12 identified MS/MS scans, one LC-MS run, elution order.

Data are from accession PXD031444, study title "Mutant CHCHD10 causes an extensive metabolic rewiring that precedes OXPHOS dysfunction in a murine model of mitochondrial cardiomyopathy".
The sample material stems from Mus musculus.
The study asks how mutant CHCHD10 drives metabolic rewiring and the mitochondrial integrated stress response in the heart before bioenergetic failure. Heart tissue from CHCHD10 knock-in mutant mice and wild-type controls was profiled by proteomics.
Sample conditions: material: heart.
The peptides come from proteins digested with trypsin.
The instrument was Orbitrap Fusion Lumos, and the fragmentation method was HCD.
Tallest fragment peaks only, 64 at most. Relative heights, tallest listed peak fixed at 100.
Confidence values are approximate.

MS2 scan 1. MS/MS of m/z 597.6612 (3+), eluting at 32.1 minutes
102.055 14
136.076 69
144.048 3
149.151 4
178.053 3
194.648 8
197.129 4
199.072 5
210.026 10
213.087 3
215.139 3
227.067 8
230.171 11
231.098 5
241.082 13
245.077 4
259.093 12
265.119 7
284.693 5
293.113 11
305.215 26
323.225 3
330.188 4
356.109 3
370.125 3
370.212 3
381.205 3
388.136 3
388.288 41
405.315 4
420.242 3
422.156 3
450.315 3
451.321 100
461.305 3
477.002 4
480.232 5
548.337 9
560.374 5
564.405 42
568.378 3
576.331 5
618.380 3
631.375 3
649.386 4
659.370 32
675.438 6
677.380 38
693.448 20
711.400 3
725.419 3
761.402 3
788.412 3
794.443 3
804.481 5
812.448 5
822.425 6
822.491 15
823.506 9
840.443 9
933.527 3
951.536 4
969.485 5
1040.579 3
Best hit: EDK[TMTpro]YEEEIK[TMTpro]
Chance of being right: 0.99
Peaks accounted for:
451.321	y1
564.405	y2
693.448	y3
822.491	y4
951.536	y5
245.077	b2
677.380	b3
840.443	b4
969.485	b5
675.438	y3-H2O
804.481	y4-H2O
933.527	y5-H2O
227.067	b2-H2O
659.370	b3-H2O
330.188	b3-H2O 2+
822.425	b4-H2O
102.055	a1
649.386	a3
812.448	a4
231.098	internal EE-CO
241.082	internal EE-H2O
259.093	internal EE
265.119	internal YE-CO
293.113	internal YE
370.125	internal EEE-H2O
388.136	internal EEE
422.156	internal YEE
548.337	internal DK[TMTpro]
711.400	internal DK[TMTpro]Y
725.419	internal K[TMTpro]YE
136.076	imm(Y)
305.215	tag ion

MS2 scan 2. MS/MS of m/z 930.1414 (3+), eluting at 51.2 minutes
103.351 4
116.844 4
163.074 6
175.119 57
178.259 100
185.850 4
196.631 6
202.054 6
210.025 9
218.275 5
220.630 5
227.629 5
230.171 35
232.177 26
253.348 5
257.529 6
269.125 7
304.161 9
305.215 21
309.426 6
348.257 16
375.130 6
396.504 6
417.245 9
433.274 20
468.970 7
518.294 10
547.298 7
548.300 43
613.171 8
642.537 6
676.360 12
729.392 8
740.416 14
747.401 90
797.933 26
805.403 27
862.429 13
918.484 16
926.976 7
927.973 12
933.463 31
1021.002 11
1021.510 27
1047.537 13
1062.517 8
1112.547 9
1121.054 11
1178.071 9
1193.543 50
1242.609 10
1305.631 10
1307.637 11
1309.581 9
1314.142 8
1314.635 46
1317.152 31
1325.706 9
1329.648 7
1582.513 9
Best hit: [TMTpro]-QDQELEK[TMTpro]DMEADQTTLER picked at isotope +1
Chance of being right: 0.99
Peaks accounted for:
175.119	y1
304.161	y2
417.245	y3
518.294	y4
747.401	y6
862.429	y7
933.463	y8
1062.517	y9
1193.543	y10
1178.071	y17 2+
433.274	b1
548.300	b2
676.360	b3
805.403	b4
918.484	b5
1047.537	b6
740.416	b7 2+
797.933	b8 2+
927.973	b10 2+
1021.002	b12 2+
729.392	y6-H2O
305.215	tag ion
1021.510	b12 2+ iso1

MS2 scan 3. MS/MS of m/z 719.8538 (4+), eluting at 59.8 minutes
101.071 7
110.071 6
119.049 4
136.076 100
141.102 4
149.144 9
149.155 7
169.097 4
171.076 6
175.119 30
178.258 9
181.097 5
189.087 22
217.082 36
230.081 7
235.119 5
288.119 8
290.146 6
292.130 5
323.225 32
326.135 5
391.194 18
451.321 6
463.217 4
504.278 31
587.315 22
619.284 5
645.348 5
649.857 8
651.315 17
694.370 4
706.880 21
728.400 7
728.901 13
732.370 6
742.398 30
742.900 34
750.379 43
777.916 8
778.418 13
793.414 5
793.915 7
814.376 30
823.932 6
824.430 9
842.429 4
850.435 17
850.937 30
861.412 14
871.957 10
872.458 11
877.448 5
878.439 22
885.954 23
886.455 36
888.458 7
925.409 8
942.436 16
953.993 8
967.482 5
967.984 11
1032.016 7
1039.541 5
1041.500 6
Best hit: [TMTpro]-SEAPPHIFSISDNAYQYM[Oxidation]LTDR picked at isotope +1
Chance of being right: 0.90
Peaks accounted for:
175.119	y1
290.146	y2
391.194	y3
504.278	y4
651.315	y5
814.376	y6
942.436	y7
793.414	b12 2+
850.435	b13 2+
885.954	b14 2+
967.482	b15 2+
587.315	y5-CH4SO
750.379	y6-CH4SO
878.439	y7-CH4SO
925.409	y7-NH3
1041.500	y8-CH4SO
877.448	b14-NH3 2+
101.071	imm(Q)
110.071	imm(H)
136.076	imm(Y)
793.915	b12 2+ iso1
850.937	b13 2+ iso1
886.455	b14 2+ iso1
967.984	b15 2+ iso1

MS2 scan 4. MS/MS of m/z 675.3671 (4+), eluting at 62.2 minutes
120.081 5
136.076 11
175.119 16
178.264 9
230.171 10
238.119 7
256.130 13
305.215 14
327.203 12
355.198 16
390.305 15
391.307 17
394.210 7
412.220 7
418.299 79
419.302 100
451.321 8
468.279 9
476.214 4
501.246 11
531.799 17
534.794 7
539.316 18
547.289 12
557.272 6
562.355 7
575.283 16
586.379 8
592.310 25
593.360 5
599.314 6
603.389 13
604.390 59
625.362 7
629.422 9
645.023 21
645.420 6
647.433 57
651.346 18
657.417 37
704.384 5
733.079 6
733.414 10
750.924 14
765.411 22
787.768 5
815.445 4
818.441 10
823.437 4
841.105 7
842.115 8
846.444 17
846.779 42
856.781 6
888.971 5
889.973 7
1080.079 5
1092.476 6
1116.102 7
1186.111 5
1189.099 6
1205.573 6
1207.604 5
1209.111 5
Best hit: [TMTpro]-YAPEFREPLIDK[TMTpro]EYYR picked at isotope +1
Chance of being right: 0.99
Peaks accounted for:
175.119	y1
501.246	y3
531.799	y5 2+
750.924	y9 2+
815.445	y10 2+
645.023	y12 3+
1080.079	y14 2+
468.279	b1
539.316	b2
765.411	b4
534.794	b6 2+
599.314	b7 2+
704.384	b9 2+
818.441	b11 2+
733.079	b13 3+
120.081	imm(F)
136.076	imm(Y)
305.215	tag ion
733.414	b13 3+ iso1

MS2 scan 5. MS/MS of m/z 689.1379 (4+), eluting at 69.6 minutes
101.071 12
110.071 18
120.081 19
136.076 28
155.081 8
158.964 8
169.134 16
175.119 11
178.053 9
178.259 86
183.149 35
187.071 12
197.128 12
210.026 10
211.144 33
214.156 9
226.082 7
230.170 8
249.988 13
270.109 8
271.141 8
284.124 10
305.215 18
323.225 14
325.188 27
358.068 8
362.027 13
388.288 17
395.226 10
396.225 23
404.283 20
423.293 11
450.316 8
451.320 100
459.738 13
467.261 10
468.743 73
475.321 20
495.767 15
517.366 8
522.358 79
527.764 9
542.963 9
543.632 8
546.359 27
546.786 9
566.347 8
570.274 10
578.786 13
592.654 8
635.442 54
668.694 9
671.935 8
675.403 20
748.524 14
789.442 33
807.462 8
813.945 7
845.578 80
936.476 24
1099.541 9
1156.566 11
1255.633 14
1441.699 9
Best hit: [TMTpro]-VAAENM[Oxidation]YGVGEPVQAAPIIAK[TMTpro] picked at isotope +1
Chance of being right: 0.99
Peaks accounted for:
451.320	y1
522.358	y2
635.442	y3
748.524	y4
845.578	y5
423.293	y5 2+
404.283	b1
475.321	b2
546.359	b3
675.403	b4
789.442	b5
936.476	b6
1099.541	b7
1156.566	b8
1255.633	b9
1441.699	b11
169.134	internal PV-CO
183.149	internal PI-CO
187.071	internal GE
197.128	internal PV
211.144	internal PI
271.141	internal QAA
284.124	internal GEP
325.188	internal PVQ
396.225	internal PVQA
467.261	internal PVQAA
101.071	imm(Q)
136.076	imm(Y)
305.215	tag ion

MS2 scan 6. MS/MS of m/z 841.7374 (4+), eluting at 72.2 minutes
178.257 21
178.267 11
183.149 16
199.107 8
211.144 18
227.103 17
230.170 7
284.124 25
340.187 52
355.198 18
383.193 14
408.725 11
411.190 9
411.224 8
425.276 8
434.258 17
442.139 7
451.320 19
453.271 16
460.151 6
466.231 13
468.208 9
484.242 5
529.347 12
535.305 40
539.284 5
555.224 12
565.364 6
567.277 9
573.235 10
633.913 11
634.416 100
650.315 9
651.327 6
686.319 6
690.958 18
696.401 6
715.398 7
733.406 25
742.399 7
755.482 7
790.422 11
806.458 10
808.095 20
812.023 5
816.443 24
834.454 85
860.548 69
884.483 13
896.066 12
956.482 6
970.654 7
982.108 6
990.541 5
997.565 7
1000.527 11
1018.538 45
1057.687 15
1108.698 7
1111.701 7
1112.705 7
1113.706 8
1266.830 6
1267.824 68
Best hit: [TMTpro]-ETPTTPSPEGVTAAPLEIPISSK[TMTpro]K[TMTpro] picked at isotope +1
Chance of being right: 0.99
Peaks accounted for:
451.320	y1
970.654	y3
1057.687	y4
529.347	y4 2+
1267.824	y6
634.416	y6 2+
690.958	y7 2+
755.482	y8 2+
812.023	y9 2+
860.548	y10 2+
896.066	y11 2+
982.108	y13 2+
434.258	b1
535.305	b2
733.406	b4
834.454	b5
1018.538	b7
715.398	b4-H2O
816.443	b5-H2O
1000.527	b7-H2O
806.458	a5
990.541	a7
183.149	internal PL-CO
199.107	internal TP
211.144	internal PL
227.103	internal PE
284.124	internal PEG
340.187	internal PLE
383.193	internal TPSP
411.190	internal PSPE
411.224	internal APLE
453.271	internal PLEI
468.208	internal PSPEG
484.242	internal PTTPS
567.277	internal PSPEGV

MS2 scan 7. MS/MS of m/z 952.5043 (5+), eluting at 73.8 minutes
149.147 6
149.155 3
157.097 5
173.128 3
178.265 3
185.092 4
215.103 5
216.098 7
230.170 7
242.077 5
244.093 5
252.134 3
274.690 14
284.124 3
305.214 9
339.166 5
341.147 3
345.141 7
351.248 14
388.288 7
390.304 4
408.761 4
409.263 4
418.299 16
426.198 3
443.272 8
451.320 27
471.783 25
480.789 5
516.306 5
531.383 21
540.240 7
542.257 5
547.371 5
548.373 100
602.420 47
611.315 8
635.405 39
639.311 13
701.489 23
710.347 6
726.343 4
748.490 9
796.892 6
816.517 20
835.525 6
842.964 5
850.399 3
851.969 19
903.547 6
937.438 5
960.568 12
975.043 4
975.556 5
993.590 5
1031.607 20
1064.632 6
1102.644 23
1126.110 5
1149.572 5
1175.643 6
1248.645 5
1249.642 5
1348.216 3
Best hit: [TMTpro]-LLAVDSGAAPSDDK[TMTpro]GSSAVTNELC[Carbamidomethyl]SPPGSSNVAGTSLSPK[TMTpro] picked at isotope +2
Chance of being right: 0.90
Next best: [TMTpro]-LLAVDSGAAPSDDK[TMTpro]GSSAVTN[Deamidated]ELC[Carbamidomethyl]SPPGSSNVAGTSLSPK[TMTpro] picked at isotope +1 (0.05)
Peaks accounted for (top candidate):
451.320	y1
548.373	y2
274.690	y2 2+
635.405	y3
748.490	y4
835.525	y5
993.590	y7
1064.632	y8
851.969	y15 2+
418.299	b1
531.383	b2
602.420	b3
701.489	b4
816.517	b5
903.547	b6
960.568	b7
1031.607	b8
1102.644	b9
975.043	b14 2+
1126.110	b18 2+
1175.643	b19 2+
409.263	y5-H2O 2+
842.964	y15-H2O 2+
390.304	a1
157.097	internal PS-CO
185.092	internal PS
215.103	internal VD
216.098	internal TN
244.093	internal NE
252.134	internal PPG
339.166	internal SPPG
345.141	internal TNE
426.198	internal PPGSS
540.240	internal PPGSSN
542.257	internal PGSSNV
305.214	tag ion

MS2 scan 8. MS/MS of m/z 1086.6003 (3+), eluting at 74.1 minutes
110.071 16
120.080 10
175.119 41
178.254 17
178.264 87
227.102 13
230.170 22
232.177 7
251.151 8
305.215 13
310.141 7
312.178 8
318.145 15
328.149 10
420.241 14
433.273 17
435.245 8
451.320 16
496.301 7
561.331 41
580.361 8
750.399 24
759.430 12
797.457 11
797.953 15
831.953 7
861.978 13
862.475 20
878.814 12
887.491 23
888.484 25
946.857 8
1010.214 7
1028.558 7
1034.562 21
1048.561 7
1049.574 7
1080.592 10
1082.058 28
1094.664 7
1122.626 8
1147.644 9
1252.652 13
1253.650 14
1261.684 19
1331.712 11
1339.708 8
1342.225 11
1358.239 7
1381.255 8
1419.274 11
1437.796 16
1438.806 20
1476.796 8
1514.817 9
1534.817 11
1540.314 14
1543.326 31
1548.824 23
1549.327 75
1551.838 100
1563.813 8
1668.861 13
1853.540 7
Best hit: [TMTpro]-DK[TMTpro]LEYFEERPFAAASIGQVHLAR picked at isotope +2
Chance of being right: 0.90
Peaks accounted for:
175.119	y1
496.301	y4
1122.626	y11
1437.796	y14
797.457	y15 2+
861.978	y16 2+
420.241	b1
1094.664	b4
831.953	b8 2+
1034.562	y10-NH3
110.071	imm(H)
120.080	imm(F)
305.215	tag ion
797.953	y15 2+ iso1
862.475	y16 2+ iso1
1438.806	y14 iso1

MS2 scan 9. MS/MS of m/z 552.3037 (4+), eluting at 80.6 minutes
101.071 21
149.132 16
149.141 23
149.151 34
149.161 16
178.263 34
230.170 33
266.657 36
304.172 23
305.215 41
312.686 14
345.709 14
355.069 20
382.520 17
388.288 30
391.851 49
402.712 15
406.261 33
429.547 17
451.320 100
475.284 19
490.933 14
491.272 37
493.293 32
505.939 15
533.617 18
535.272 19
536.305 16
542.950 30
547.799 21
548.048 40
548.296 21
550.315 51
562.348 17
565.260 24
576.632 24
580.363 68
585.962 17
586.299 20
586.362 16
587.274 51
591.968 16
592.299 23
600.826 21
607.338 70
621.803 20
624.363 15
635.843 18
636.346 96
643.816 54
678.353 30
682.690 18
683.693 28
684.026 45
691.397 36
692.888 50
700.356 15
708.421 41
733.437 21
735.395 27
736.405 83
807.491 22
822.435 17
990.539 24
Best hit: [TMTpro]-TSGGQSLAELIVQEK[TMTpro] + a calcium ion in place of two protons (+37.947 Da) (site open)
Chance of being right: 0.90
Peaks accounted for:
451.320	y1
580.363	y2
708.421	y3
807.491	y4
600.826	y7 2+
636.346	y8 2+
692.888	y9 2+
736.405	y10 2+
406.261	b1
493.293	b2
550.315	b3
607.338	b4
735.395	b5
822.435	b6
562.348	y2-H2O
691.397	y3-NH3
345.709	y3-H2O 2+
475.284	b2-H2O
547.799	precursor-H2O 4+
548.048	precursor-NH3 4+
101.071	imm(Q)
305.215	tag ion
548.296	precursor-NH3 4+ iso1

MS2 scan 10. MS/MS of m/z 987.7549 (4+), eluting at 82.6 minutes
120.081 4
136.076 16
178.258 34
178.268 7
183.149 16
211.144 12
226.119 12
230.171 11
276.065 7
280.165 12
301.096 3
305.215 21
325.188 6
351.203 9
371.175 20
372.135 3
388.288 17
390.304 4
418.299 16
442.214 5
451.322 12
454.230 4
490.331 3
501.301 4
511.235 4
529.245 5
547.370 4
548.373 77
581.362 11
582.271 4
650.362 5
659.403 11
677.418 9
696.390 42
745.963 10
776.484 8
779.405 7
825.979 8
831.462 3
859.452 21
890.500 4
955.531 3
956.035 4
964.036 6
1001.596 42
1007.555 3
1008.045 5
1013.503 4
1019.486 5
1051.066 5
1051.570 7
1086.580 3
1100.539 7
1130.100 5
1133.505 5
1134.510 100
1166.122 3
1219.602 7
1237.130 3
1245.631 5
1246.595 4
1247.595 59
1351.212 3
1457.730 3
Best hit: [TMTpro]-LYDYC[Carbamidomethyl]DIPLC[Carbamidomethyl]ASASSFEC[Carbamidomethyl]GK[TMTpro]PQVEPK[TMTpro] picked at isotope +1
Chance of being right: 0.99
Peaks accounted for:
451.322	y1
548.373	y2
677.418	y3
776.484	y4
1001.596	y6
501.301	y6 2+
745.963	y8 2+
825.979	y9 2+
890.500	y10 2+
964.036	y11 2+
1007.555	y12 2+
1051.066	y13 2+
1086.580	y14 2+
1130.100	y15 2+
1245.631	y17 2+
418.299	b1
581.362	b2
696.390	b3
859.452	b4
1019.486	b5
1134.510	b6
1247.595	b7
1457.730	b9
659.403	y3-H2O
1237.130	y17-NH3 2+
390.304	a1
831.462	a4
1219.602	a7
183.149	internal IP-CO
211.144	internal IP
226.119	internal PQ
276.065	internal C[Carbamidomethyl]D
325.188	internal PQV
371.175	internal PLC[Carbamidomethyl]
442.214	internal PLC[Carbamidomethyl]A
454.230	internal PQVE
490.331	internal GK[TMTpro]
529.245	internal PLC[Carbamidomethyl]AS
650.362	internal C[Carbamidomethyl]GK[TMTpro]
779.405	internal EC[Carbamidomethyl]GK[TMTpro]
120.081	imm(F)
136.076	imm(Y)
305.215	tag ion
1051.570	y13 2+ iso1

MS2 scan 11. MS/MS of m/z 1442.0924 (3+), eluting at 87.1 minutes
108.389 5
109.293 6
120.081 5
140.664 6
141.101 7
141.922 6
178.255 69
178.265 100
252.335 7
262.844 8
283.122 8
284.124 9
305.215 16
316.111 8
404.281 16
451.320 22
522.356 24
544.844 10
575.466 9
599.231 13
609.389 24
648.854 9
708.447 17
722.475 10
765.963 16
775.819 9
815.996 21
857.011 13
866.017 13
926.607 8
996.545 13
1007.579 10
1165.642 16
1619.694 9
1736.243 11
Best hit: [TMTpro]-VHK[TMTpro]LTIDDVTPADEADYSFVPEGFAC[Carbamidomethyl]NLSAK[TMTpro] picked at isotope +2
Chance of being right: 0.90
Peaks accounted for:
451.320	y1
522.356	y2
609.389	y3
722.475	y4
996.545	y6
404.281	b1
708.447	b7 2+
765.963	b8 2+
866.017	b10 2+
1007.579	b13 2+
857.011	b10-H2O 2+
284.124	internal PAD
599.231	internal PADEAD
120.081	imm(F)
305.215	tag ion

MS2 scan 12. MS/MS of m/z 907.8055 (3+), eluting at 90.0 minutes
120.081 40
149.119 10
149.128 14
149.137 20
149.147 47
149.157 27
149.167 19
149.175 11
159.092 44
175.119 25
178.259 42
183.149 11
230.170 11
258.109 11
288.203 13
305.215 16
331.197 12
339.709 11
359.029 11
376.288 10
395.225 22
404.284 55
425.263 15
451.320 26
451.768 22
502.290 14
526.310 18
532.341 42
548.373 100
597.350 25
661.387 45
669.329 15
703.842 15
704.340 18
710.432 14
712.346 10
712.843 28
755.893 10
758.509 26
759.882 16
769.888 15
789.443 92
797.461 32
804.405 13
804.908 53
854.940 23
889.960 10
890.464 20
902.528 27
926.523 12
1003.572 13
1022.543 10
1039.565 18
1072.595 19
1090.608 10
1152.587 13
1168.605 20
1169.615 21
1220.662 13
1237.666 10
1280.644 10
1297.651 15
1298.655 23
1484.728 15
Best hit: [TMTpro]-VQEQLTSFWEENQSLATHIR picked at isotope +1
Chance of being right: 0.99
Peaks accounted for:
175.119	y1
288.203	y2
425.263	y3
526.310	y4
597.350	y5
710.432	y6
797.461	y7
1039.565	y9
1168.605	y10
1297.651	y11
404.284	b1
532.341	b2
661.387	b3
789.443	b4
902.528	b5
1003.572	b6
1090.608	b7
1237.666	b8
1022.543	y9-NH3
1072.595	b7-H2O
376.288	a1
258.109	internal QE
120.081	imm(F)
159.092	imm(W)
305.215	tag ion
1169.615	y10 iso1
1298.655	y11 iso1